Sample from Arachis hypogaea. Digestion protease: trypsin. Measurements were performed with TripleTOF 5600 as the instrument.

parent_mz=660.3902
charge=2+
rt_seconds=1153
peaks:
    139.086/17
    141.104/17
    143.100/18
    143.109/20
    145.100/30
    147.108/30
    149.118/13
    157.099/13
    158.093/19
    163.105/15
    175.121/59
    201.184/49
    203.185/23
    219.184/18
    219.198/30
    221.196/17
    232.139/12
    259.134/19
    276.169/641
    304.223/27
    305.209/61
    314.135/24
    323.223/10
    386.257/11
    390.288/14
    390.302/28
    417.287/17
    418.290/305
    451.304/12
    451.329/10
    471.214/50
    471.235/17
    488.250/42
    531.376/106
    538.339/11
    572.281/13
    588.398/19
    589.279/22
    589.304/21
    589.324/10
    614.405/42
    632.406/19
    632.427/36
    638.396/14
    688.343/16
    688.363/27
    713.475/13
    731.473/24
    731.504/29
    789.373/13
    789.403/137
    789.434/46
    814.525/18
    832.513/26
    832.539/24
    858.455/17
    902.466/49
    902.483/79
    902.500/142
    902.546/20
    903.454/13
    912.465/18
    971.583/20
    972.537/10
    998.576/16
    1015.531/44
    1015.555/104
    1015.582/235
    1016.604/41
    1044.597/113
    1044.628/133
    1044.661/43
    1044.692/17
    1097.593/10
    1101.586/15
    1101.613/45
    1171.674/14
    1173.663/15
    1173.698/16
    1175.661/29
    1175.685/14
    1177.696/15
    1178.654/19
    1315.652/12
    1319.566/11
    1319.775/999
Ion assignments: 175.121 [y1] | 276.169 [y2] | 488.250 [y4] | 589.304 [y5] | 688.363 [y6] | 789.403 [y7] | 902.500 [y8] | 418.290 [b1] | 531.376 [b2] | 632.427 [b3] | 731.504 [b4] | 832.539 [b5] | 1044.628 [b7] | 158.093 [y1-NH3] | 471.214 [y4-NH3] | 713.475 [b4-H2O] | 814.525 [b5-H2O] | 390.302 [a1] | 314.135 [int TPD]
What it could be: {"[+304.2054]-LITVTPDTR": "99%"}
Precursor error: -7.9 ppm | Matched intensity: 39% | Backbone bonds with an ion: 7 of 8 | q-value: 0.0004 | Order not shown by the fragments: P6-D7